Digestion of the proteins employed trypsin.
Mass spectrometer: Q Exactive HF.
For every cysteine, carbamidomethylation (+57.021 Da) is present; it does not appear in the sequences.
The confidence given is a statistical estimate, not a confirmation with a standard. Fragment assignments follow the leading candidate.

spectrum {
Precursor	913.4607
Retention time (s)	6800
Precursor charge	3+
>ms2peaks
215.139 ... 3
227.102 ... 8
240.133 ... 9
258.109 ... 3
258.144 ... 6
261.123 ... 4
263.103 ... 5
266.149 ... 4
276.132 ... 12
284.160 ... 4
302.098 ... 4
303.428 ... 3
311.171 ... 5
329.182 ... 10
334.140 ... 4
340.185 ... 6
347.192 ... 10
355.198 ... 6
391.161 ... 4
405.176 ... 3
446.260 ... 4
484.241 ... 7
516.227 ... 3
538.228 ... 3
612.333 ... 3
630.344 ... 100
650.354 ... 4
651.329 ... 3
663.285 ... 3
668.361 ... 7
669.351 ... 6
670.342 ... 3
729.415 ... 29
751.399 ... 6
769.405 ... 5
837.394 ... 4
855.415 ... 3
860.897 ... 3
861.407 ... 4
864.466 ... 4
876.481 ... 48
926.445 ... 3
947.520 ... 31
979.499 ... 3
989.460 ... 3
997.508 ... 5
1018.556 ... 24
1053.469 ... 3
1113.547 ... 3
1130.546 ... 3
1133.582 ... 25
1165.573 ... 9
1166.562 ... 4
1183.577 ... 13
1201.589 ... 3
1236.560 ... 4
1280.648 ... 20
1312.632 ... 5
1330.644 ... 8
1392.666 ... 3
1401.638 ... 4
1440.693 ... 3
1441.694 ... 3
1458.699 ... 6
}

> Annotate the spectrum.
215.139 internal LT, 227.102 internal PE, 240.133 b2-H2O+, 258.109 internal DAA, 258.144 b2+, 263.103 internal FD, 266.149 internal VPS-H2O, 276.132 internal FQ, 284.160 internal VPS, 302.098 internal DGE, 311.171 b3-H2O+, 329.182 b3+, 334.140 internal GEF, 340.185 internal PEL, 347.192 y3+, 355.198 internal PSVA, 391.161 internal QFD, 405.176 internal EFQ, 446.260 y4+, 484.241 internal PSVAE, 538.228 internal FQFD, 612.333 y6-H2O+, 630.344 y6+, 650.354 b6-H2O+, 651.329 b6-NH3+, 668.361 b6+, 729.415 y7+, 751.399 b7-H2O+, 769.405 b7+, 876.481 y8+, 947.520 y9+, 979.499 b9-H2O+, 1018.556 y10+, 1133.582 y11+, 1165.573 b11-H2O+, 1166.562 b11-NH3+, 1183.577 b11+, 1280.648 y12+, 1312.632 b12-H2O+, 1330.644 b12+, 1440.693 b13-H2O+, 1441.694 b13-NH3+, 1458.699 b13+

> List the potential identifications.
EKAPELTLDGEFQFDAAFVPSVAEK (confidence 99%)

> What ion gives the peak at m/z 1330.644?
The peak at m/z 1330.644 is b12+: the first 12 residues (EKAPELTLDGEF), charge 1+.